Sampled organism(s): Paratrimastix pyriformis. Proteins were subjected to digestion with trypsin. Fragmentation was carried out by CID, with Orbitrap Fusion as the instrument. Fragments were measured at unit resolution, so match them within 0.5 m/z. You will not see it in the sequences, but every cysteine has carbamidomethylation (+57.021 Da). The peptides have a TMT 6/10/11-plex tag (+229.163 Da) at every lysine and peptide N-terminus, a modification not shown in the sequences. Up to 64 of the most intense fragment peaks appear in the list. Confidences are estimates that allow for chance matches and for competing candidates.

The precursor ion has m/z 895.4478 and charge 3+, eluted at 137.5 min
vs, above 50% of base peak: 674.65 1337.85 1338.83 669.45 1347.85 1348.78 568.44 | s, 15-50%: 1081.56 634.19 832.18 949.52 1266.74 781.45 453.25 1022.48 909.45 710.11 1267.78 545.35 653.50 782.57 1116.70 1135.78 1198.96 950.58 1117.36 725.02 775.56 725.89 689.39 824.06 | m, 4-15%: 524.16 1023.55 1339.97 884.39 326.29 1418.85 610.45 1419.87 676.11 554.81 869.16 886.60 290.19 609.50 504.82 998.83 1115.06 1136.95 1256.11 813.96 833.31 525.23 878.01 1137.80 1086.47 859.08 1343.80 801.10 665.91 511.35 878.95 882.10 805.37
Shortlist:
1) TTIGSPYWMAPEVIQQEAYDR, firm, 99%
Modified residues: only the fixed ones; Formula: C118[13C]4H183N28[15N]O37S; Precursor mass error: +2.3 ppm; Matched intensity: 72%; Backbone bonds with an ion: 13 of 20; Organism: Paratrimastix pyriformis; Observed mass: 2683.322 Da; Residues whose order the peaks leave open: T1-I3, G4-S5, P6-Y7, P11-V13, D20-R21
Interpreted peaks:
m/z 290.19: y2
m/z 453.25: y3
m/z 524.16: y4
m/z 545.35: b3
m/z 568.44: b8(2+)
m/z 634.19: b9(2+)
m/z 653.50: y5
m/z 669.45: b10(2+)
m/z 674.65: y11(2+)
m/z 689.39: b5
m/z 710.11: y12(2+)
m/z 775.56: y13(2+)
m/z 781.45: y6
m/z 832.18: b13(2+)
m/z 909.45: y7
m/z 949.52: b7
m/z 950.58: b7 13C
m/z 998.83: y16(2+)
m/z 1022.48: y8
m/z 1023.55: y8 13C
m/z 1116.70: b18(2+)
m/z 1135.78: b8
m/z 1136.95: b8 13C
m/z 1266.74: b9
m/z 1267.78: b9 13C
m/z 1337.85: b10
m/z 1338.83: b10 13C
m/z 1347.85: y11
m/z 1348.78: y11 13C
m/z 1418.85: y12
m/z 1419.87: y12 13C